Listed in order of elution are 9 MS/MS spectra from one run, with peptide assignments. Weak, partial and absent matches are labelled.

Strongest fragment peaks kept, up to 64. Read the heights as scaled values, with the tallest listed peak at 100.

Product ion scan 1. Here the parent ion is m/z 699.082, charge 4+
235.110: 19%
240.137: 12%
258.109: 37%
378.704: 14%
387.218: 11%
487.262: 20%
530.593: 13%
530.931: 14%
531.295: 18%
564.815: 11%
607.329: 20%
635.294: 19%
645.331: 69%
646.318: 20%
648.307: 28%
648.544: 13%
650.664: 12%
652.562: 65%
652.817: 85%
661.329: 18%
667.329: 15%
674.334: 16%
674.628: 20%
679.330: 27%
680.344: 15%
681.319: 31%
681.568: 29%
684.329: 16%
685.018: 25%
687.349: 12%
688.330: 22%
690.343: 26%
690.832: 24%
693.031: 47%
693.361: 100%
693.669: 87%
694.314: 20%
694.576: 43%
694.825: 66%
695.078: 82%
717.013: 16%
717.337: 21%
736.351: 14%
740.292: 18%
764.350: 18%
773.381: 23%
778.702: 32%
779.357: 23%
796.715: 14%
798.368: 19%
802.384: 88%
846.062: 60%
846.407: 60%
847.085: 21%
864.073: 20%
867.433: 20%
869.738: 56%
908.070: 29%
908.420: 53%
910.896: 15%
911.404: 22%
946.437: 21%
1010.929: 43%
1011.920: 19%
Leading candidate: ADAMAKDRSEEERTTEAEKNERVQ (fairly confident, 90%)
Modifications: none; From protein: Moesin (MSN, P26038)
Labelled peaks:
mz,ion
258.109,b3
378.704,y6-17^2
387.218,y6^2
487.262,y8^2
530.593,y13^3
530.931,y13^3+i
531.295,y4
645.331,y5
652.562,y22^4
652.817,y11^2
681.319,y23^4
681.568,y23^4+i
694.576,prec-18^4
694.825,prec-17^4
695.078,prec-17^4+i
717.013,b19^3
778.702,y19^3
802.384,y20^3
846.062,y21^3
869.738,y22^3
908.070,y23^3
910.896,b16^2
911.404,b16^2+i
946.437,b9
1010.929,b18^2

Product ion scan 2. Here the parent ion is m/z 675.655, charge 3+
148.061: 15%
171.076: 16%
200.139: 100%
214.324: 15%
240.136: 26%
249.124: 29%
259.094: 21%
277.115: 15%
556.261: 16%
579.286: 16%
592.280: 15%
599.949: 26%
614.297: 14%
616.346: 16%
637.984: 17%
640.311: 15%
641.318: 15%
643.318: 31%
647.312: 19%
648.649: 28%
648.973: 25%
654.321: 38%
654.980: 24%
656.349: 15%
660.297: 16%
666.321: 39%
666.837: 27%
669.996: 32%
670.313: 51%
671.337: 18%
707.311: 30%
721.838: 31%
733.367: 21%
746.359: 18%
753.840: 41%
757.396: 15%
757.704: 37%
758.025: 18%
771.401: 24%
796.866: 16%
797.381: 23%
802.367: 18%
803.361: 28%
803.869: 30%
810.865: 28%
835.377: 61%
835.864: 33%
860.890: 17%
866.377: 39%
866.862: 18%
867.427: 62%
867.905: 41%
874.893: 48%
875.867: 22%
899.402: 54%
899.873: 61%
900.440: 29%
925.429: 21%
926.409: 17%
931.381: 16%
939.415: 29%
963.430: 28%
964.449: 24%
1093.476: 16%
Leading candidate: NIKYHEEFEKSRM[+15.9949]GPSG (fairly confident, 90%)
Modifications: oxidation on M13; From protein: LIM and SH3 domain protein 1 (LASP1, Q14847)
Labelled peaks:
mz,ion
200.139,a2
556.261,y10^2
643.318,y7-64
654.321,prec-64^3
656.349,b5
707.311,y7
721.838,y13-64^2
753.840,y13^2
899.402,y15^2
964.449,y9

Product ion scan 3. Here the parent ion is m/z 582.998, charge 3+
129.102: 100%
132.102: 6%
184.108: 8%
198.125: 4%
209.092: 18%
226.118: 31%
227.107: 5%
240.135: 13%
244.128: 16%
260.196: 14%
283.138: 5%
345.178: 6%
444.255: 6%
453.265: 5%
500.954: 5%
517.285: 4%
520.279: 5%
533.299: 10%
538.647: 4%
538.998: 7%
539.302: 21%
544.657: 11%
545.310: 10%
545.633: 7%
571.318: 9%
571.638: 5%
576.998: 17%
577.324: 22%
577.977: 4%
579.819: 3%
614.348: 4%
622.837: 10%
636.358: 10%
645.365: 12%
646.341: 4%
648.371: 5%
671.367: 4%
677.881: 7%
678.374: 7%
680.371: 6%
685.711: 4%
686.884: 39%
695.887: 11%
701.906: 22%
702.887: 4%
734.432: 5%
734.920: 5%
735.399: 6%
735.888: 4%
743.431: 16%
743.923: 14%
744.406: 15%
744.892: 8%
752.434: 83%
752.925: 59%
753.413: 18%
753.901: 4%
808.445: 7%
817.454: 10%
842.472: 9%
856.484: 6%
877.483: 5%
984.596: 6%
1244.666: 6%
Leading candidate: DKTLLRDEKKMEKL (confident, 99%)
Modifications: none; From protein: Talin-1 (TLN1, Q9Y490)
Labelled peaks:
mz,ion
132.102,y1
226.118,b2-18
244.128,b2
260.196,y2
345.178,b3
444.255,y7-18^2
453.265,y7^2
520.279,y4
544.657,y13^3
576.998,prec-18^3
577.324,prec-17^3
579.819,y9-18^2
614.348,b10^2
636.358,y10-18^2
645.365,y10^2
648.371,y5
671.367,b11-17^2
701.906,y11^2
735.399,b12-18^2
735.888,b12-17^2
743.431,y12-18^2
743.923,y12-17^2
744.406,b12^2
752.434,y12^2
808.445,b13^2
842.472,b7

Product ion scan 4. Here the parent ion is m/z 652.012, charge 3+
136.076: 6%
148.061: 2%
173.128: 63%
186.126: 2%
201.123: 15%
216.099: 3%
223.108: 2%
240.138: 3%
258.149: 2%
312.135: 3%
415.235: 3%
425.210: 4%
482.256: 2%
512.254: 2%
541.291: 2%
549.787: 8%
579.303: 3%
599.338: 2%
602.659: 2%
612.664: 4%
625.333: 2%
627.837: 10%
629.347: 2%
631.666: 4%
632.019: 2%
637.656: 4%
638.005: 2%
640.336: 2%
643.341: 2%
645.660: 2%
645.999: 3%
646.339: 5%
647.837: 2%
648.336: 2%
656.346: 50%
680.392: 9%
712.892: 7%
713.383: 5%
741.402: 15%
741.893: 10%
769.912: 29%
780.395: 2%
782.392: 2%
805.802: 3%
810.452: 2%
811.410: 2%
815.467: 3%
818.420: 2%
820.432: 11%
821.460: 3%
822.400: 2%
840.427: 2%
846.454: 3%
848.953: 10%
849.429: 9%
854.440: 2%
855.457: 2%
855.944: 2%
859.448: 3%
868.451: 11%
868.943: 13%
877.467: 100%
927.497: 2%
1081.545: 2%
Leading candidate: TVGGTGGIGGVGGTGGVGNRAPR (fairly confident, 90%)
Modifications: none; From protein: Multimerin-1 (MMRN1, Q13201)
Labelled peaks:
mz,ion
173.128,a2
201.123,b2
216.099,internal GGT
240.138,b3-18
258.149,b3
512.254,b7-18
549.787,y12^2
599.338,y13^2
625.333,b8-18
627.837,y14^2
643.341,b8
645.999,prec-18^3
646.339,prec-17^3
647.837,y15-17^2
648.336,y15-17^2+i
656.346,y15^2
712.892,y16^2
741.402,y17^2
769.912,y18^2
820.432,y19^2
840.427,y20-17^2
848.953,y20^2
868.451,y21-18^2
868.943,y21-17^2
877.467,y21^2
1081.545,y12-17

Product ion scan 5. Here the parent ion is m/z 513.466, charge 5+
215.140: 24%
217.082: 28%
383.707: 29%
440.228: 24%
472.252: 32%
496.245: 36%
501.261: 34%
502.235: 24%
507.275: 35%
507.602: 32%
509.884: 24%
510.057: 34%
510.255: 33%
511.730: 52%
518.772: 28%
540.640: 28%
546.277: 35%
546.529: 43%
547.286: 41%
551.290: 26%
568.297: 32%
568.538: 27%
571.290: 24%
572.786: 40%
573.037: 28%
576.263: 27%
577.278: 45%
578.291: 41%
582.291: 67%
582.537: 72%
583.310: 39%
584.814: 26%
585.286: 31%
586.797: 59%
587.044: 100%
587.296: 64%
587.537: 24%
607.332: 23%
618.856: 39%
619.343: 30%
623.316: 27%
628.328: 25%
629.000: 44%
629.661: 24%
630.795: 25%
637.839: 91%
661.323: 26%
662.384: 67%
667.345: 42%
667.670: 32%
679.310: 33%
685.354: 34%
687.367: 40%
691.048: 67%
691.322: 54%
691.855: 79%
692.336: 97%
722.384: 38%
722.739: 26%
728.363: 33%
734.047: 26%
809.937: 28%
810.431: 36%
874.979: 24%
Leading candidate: PSASRTQQARNKFFQTSAVPPGTS (tentative, 60%)
Labelled peaks:
mz,ion
510.057,prec-17^5
510.255,prec-17^5+i
546.277,y15^3
582.291,b6-18
583.310,b15^3
628.328,y7
728.363,b7
810.431,b14^2

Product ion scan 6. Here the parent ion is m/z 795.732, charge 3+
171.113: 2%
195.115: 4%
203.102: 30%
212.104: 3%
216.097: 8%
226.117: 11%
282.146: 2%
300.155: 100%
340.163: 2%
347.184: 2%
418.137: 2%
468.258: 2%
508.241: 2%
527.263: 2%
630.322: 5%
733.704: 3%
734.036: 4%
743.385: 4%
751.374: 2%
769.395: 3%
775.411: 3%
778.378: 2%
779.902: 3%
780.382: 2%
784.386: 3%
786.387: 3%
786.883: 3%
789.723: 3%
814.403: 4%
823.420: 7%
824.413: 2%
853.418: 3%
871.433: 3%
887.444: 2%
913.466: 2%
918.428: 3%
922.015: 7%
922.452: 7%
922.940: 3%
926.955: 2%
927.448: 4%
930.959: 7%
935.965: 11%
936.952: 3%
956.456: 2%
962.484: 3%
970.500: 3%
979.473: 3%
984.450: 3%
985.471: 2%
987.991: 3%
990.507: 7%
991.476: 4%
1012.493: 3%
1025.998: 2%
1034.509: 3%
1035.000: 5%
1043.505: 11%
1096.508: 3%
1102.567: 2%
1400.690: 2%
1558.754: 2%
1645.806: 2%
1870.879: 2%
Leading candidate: SQPNQKLGHPEALSAGTGSPQPPS (fairly confident, 90%)
Modifications: none; From protein: Zyxin (ZYX, Q15942)
Labelled peaks:
mz,ion
171.113,internal LG
203.102,y2
212.104,internal PN
216.097,b2
226.117,internal QP
282.146,y3-18
300.155,y3
340.163,internal QPN
468.258,internal PNQK
508.241,y5-17
779.902,b15^2
789.723,prec-18^3
887.444,b18^2
922.452,b19-17^2
930.959,b19^2
979.473,b20^2
990.507,b9
1034.509,b21-18^2
1035.000,b21-17^2
1043.505,b21^2

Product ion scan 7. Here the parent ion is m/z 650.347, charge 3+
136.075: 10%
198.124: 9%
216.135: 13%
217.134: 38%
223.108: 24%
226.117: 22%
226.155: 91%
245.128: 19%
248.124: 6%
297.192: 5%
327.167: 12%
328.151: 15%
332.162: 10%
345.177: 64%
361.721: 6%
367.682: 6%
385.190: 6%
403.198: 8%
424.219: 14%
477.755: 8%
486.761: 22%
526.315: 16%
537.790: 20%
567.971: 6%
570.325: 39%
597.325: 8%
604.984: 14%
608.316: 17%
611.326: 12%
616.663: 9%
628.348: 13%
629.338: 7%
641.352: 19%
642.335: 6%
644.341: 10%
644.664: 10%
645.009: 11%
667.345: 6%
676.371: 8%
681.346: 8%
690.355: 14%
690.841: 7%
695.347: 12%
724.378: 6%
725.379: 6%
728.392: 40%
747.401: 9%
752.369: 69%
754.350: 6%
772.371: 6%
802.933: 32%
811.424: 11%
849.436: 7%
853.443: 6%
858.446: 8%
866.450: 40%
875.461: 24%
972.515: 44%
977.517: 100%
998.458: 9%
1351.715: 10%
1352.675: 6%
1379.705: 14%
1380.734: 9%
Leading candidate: [-17.0265]-QSGPVRSGPKPFSAPKPQT (confident, 99%)
Modifications: cyclisation to pyroglutamate on the N-terminus; From protein: Adenylyl cyclase-associated protein 1 (CAP1, Q01518)
Labelled peaks:
mz,ion
198.124,internal PQ-28
217.134,internal PF-28
226.117,internal PQ
226.155,internal PK
245.128,internal PF
248.124,y2
297.192,internal APK
327.167,y3-18
328.151,y3-17
332.162,internal PFS
345.177,y3
367.682,b8-18^2
403.198,internal PFSA
477.755,y9-18^2
486.761,y9^2
537.790,b11^2
570.325,y5
608.316,b6
611.326,b12^2
628.348,internal PKPFSA
644.341,prec-18^3
644.664,prec-17^3
681.346,b14-18^2
690.355,b14^2
695.347,b7
724.378,a8
728.392,y7
752.369,b8
802.933,b16^2
875.461,y8
972.515,y9
977.517,b10
1351.715,a14
1379.705,b14

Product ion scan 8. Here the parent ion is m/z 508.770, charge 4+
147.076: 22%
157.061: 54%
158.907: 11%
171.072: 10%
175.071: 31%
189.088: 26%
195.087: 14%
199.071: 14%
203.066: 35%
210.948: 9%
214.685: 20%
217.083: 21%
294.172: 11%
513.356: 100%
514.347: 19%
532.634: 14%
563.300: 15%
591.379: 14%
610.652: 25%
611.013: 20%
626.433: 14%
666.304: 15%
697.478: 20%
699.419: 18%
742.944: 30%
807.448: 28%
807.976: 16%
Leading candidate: SDSEESSEKDKLAIPKRL (fairly confident, 90%)
Modifications: none; From protein: cGMP-inhibited 3',5'-cyclic phosphodiesterase 3A (PDE3A, Q14432)
Labelled peaks:
mz,ion
175.071,a2
189.088,internal SE-28
199.071,internal SE-18
203.066,b2
217.083,internal SE
513.356,y4
591.379,y10^2
626.433,y5
697.478,y6
699.419,y12^2
742.944,y13^2

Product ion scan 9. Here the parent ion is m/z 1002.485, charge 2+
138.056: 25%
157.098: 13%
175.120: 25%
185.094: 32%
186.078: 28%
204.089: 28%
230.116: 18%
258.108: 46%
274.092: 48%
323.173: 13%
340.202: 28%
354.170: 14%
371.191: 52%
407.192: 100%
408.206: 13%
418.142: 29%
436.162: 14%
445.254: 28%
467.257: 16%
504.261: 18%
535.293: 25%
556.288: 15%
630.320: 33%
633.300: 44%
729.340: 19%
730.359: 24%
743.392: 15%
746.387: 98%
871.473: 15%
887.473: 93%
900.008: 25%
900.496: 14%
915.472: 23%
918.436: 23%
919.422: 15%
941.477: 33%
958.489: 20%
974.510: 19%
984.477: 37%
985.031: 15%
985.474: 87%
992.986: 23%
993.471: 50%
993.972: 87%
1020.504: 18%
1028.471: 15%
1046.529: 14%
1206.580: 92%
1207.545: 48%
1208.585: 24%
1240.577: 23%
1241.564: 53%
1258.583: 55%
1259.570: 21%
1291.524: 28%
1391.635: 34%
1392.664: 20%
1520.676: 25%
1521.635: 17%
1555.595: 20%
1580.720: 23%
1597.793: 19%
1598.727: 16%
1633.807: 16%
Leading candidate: QEILESEEKGDPNKPSGF (confident, 99%)
Modifications: none; From protein: PDZ and LIM domain protein 1 (PDLIM1, O00151)
Labelled peaks:
mz,ion
230.116,a2
258.108,b2
340.202,internal PNK
354.170,b3-17
371.191,b3
407.192,y4
467.257,b4-17
535.293,y5
746.387,y7
918.436,y9
993.471,prec-18^2
993.972,prec-17^2
1046.529,y10
1240.577,b11-18
1241.564,b11-17
1258.583,b11
1391.635,y13
1520.676,y14
1580.720,b14-17
1597.793,b14

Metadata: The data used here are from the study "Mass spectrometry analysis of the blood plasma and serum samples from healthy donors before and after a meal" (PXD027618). The sample was taken from Homo sapiens. The sample: material: blood serum; clinical group: healthy; extract: endogenous peptides (below 10 kDa ultrafiltrate, C18 desalted). Digestion enzyme: none used. These spectra were measured on Q Exactive HF.